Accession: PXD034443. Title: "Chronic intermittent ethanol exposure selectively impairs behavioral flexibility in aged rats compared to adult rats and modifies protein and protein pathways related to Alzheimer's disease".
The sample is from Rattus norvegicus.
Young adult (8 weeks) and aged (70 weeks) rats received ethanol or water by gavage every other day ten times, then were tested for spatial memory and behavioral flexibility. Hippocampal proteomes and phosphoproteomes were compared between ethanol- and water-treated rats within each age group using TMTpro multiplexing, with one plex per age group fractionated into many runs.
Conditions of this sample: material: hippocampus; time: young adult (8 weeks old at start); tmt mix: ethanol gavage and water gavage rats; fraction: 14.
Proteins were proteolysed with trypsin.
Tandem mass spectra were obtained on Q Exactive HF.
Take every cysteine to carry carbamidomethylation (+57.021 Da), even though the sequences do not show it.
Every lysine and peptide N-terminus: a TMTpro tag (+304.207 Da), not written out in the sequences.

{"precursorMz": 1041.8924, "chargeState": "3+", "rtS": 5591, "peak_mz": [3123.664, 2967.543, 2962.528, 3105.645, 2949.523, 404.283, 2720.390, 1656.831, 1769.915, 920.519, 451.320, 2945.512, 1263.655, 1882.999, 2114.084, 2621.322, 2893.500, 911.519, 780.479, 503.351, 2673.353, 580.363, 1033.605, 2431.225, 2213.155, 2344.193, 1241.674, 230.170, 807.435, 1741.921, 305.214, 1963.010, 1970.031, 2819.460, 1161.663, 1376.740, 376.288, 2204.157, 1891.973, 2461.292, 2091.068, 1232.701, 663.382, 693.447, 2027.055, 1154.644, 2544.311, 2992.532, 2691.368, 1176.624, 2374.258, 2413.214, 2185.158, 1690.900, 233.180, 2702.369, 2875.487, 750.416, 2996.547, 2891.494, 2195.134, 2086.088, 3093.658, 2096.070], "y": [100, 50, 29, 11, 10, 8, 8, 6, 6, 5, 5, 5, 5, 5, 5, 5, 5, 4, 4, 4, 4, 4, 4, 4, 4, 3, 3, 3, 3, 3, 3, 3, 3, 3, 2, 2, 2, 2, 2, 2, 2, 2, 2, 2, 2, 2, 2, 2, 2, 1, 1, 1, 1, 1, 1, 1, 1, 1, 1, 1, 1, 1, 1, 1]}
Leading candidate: none found
Precursor neutral mass: 3122.655 Da